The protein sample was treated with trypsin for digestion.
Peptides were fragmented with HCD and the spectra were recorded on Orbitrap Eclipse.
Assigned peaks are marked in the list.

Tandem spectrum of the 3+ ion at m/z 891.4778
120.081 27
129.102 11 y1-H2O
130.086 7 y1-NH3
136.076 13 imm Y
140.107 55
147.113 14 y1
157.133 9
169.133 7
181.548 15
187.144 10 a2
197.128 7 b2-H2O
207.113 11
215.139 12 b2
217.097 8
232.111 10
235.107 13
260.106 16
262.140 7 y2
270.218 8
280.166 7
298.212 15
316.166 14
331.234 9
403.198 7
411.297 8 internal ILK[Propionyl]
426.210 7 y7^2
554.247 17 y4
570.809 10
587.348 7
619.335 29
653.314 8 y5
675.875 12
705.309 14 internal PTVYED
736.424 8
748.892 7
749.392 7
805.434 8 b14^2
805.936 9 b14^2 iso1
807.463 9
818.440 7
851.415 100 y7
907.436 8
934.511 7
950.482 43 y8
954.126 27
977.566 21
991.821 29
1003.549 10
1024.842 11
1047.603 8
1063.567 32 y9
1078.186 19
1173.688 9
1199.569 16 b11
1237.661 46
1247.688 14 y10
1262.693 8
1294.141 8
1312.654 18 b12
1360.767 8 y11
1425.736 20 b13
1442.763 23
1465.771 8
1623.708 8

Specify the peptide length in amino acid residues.
Peptide length = 23 residues.

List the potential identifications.
LTSNPLASHDYILK[Propionyl]IVPTVYEDK 90%

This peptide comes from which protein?
Endoplasmic reticulum-Golgi intermediate compartment protein 1 (ERGIC1, Q969X5, Homo sapiens), residues 177 to 199.

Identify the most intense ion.
The peak at m/z 851.415 comes from y7, that is, the last 7 residues (PTVYEDK), charge 1+.

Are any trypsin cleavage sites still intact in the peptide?
Missed sites: 0.